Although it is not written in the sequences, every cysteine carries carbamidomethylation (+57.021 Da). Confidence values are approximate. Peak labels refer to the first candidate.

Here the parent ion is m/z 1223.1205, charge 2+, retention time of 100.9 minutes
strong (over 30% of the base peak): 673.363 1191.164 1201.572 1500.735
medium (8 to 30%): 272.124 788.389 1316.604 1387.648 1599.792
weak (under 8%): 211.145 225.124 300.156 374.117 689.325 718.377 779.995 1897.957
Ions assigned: 673.363: y6 | 788.389: y7 | 1201.572: y11 | 1316.604: y12 | 1387.648: y13 | 1500.735: y14 | 1599.792: y15 | 1897.957: y18 | 272.124: b3 | 718.377: b7 | 300.156: internal LAD
Best candidate: AAELYGLQVLADGIQDDPSNVTR
Assignment confidence: 90%
PTMs: none
Error: +3.3 ppm
Share of listed intensity explained: 78%
Cleavages seen: 10 of 22
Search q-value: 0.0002
Organism: Cajanus cajan

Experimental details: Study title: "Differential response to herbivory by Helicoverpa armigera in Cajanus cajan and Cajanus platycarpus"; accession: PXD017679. The sample under study is from Cajanus cajan. Leaf proteomes of pod borer susceptible Cajanus cajan and resistant wild relative Cajanus platycarpus are compared after Helicoverpa armigera herbivory. The design likely includes control and herbivore-fed leaves at time points such as 96 h. Conditions of this sample: material: leaf. Digestion protease: trypsin. Acquisition was done on Q Exactive HF.